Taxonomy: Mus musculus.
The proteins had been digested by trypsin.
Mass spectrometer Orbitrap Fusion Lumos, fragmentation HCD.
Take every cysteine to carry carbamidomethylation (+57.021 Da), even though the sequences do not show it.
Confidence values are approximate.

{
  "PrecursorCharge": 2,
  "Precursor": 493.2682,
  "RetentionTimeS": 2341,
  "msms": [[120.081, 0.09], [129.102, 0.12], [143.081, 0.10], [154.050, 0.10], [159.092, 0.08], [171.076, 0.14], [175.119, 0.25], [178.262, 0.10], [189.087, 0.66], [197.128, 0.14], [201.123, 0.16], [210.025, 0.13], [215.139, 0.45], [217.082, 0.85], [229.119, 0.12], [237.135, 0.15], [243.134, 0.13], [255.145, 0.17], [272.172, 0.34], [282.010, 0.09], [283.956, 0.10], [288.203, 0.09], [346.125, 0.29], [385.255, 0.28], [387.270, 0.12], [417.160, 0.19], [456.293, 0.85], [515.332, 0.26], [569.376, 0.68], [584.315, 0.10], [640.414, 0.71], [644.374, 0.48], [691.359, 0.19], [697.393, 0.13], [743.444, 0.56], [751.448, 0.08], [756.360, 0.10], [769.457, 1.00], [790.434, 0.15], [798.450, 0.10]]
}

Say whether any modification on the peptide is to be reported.
No, none.

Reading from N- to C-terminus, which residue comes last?
Arginine (R).

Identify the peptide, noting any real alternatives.
SEEALALPR
ID confidence: 99%

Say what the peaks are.
175.12: y1
189.09: a2
217.08: b2
255.15: y2-NH3
272.17: y2
346.13: b3
385.26: y3
417.16: b4
456.29: y4
569.38: y5
640.41: y6
751.45: y7-H2O
769.46: y7